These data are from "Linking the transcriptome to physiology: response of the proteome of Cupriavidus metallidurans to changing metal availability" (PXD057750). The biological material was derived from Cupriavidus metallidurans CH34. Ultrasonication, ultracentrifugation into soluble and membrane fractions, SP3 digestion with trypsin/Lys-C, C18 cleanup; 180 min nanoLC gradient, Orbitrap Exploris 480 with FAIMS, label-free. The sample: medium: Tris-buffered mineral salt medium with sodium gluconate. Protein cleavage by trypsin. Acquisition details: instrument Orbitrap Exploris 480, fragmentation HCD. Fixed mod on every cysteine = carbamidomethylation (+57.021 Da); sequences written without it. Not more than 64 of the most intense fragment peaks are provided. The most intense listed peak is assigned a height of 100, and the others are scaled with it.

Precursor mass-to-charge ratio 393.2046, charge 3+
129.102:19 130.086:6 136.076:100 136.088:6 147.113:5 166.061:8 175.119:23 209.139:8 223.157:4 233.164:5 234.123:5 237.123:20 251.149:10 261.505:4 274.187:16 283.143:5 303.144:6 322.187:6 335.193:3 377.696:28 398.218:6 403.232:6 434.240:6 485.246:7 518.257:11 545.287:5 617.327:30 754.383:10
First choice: YFLHVDEVR
Confidence: 99%
Modified residues: none
Monoisotopic mass: 1176.5928 Da
Bond coverage: 7 of 8
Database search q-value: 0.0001
Protein match: Ribonucleoside-diphosphate reductase (nrdA, Q1LIR6)
Species: Cupriavidus metallidurans
Observed mass: 1176.592 Da
Order not shown by the fragments: Y1-F2
Ions assigned: {"imm(Y)": 136.076, "y5": 617.327, "y6^2+": 377.696, "y1": 175.119, "y2": 274.187, "y4": 518.257, "int LH": 251.149, "y6": 754.383, "y3": 403.232, "int FLH": 398.218, "y7^2+": 434.240, "a2": 283.143, "int LH-CO": 223.157}